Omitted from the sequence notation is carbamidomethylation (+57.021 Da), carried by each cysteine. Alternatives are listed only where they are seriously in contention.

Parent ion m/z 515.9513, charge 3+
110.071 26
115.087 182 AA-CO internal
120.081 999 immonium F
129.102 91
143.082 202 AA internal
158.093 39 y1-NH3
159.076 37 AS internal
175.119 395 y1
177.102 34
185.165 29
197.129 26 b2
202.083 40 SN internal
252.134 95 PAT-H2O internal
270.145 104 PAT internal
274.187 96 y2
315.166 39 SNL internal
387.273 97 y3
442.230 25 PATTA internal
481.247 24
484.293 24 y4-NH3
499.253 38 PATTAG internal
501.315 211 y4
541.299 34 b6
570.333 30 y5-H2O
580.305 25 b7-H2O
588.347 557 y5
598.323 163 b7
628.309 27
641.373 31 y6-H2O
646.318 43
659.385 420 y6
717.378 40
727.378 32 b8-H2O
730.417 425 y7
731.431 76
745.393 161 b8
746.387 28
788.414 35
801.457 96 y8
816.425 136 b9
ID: VPATTAGFAAASNLVR - firm, 99%
PTMs: none | Calculated monoisotopic mass: 1544.8311 Da | Precursor error: +0.6 ppm | Bond coverage: 11 of 15 | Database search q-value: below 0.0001

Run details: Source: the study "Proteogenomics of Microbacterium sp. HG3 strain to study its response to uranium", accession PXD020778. This one is from Microbacterium sp. Experimental condition: strain: HG3. Proteins were digested with trypsin. Recorded on Q Exactive HF.